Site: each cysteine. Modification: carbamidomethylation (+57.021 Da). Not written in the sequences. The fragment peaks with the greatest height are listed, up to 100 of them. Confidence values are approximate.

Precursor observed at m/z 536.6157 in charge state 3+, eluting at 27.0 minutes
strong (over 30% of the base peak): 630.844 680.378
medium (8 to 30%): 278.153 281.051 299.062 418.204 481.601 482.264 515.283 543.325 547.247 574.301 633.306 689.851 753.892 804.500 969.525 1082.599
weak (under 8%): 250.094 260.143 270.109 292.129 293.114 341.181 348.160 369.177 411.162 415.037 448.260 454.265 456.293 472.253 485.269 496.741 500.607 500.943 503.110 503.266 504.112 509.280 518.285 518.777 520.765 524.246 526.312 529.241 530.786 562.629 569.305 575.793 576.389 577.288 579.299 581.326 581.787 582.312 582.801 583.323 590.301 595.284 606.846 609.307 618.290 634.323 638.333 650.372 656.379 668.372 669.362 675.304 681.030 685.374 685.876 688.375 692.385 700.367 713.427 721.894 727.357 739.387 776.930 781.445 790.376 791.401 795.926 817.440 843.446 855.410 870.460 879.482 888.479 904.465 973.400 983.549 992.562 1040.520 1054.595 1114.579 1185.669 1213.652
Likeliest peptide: TM(+15.99)VISRPDLMGLMK (99%)
Modifications: oxidation on M2; Elemental formula: C68H122N18O20S3; Theoretical neutral mass: 1606.8245 Da; Matched intensity: 37%; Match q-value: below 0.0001; From protein: Protein phosphatase/cyclic nucleotide-binding domain protein (MXAN_4398, Q1D452); Taxon: Myxococcus xanthus
Ion assignments: 260.143 is y2-H2O | 278.153 is y2 | 348.160 is b3 | 448.260 is y4 | 456.293 is int VISR | 515.283 is prec-CH4SO³⁺ | 530.786 is y9²⁺ | 574.301 is y10²⁺ | 579.299 is y5 | 609.307 is b11²⁺ | 630.844 is y11²⁺ | 680.378 is y12²⁺ | 692.385 is y6 | 721.894 is y13-CH4SO²⁺ | 753.892 is y13²⁺ | 790.376 is y7-NH3 | 904.465 is y8
Further peaks fit a co-eluting peptide: SHADLAPYIDHTLLKPEAR (4+, m/z 537.53): 411.162 is b4 | 472.253 is y4 | 524.246 is b5 | 595.284 is b6 | 713.427 is y6

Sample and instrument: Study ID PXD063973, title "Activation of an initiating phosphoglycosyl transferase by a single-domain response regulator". Derived from Myxococcus xanthus DK 1622. Experimental condition: strain: DK1622 background; material: cells. Cleavage enzyme: trypsin. Spectra from Orbitrap Exploris 480, fragmentation method HCD.